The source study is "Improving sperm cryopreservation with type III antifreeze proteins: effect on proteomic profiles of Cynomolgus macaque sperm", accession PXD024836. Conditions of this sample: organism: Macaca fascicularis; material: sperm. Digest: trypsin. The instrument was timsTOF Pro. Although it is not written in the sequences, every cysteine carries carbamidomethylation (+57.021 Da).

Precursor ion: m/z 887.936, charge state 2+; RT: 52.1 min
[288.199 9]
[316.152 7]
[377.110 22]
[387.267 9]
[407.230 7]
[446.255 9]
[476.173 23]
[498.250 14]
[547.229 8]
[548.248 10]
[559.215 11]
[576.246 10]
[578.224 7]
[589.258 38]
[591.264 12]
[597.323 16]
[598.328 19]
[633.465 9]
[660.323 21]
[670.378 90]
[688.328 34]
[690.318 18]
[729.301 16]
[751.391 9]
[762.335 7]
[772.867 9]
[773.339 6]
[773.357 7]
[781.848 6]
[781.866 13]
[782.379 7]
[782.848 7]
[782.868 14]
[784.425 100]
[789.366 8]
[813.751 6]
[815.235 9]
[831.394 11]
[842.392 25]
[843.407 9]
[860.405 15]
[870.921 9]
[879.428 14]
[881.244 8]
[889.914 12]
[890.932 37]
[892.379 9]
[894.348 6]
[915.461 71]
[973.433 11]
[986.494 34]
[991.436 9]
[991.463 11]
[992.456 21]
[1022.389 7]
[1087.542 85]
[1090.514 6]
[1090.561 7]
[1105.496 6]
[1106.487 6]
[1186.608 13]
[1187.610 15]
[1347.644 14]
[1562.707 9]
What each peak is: 288.199 = y2 +LR; 387.267 = y3 +V; 670.378 = y6 +PDA; 784.425 = y7 +N; 915.461 = y8 +M; 986.494 = y9 +A; 1087.542 = y10 +T; 1186.608 = y11 +V; 1562.707 = y14 +TDC; 781.866 = y14^2+; 831.394 = y15^2+ +V; 589.258 = b5; 688.328 = b6 +V; 789.366 = b7 +T; 860.405 = b8 +A; 991.436 = b9 +M; 1105.496 = b10 +N; 772.867 = y14-18^2+; 773.357 = y14-17^2+; 842.392 = b8-18; 973.433 = b9-18; 879.428 = precursor-17^2+; 377.110 = internal TDC; 476.173 = internal VTDC; 1187.610 = y11 M+1
Peptide: LVTDCVTAMNPDAVLR (prob. 0.99)
Molecular formula: C74H127N21O25S2 | Bonds covered: 10 of 15 | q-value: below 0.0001 | Residues the ladder does not order: T3-C5, P11-A13, L15-R16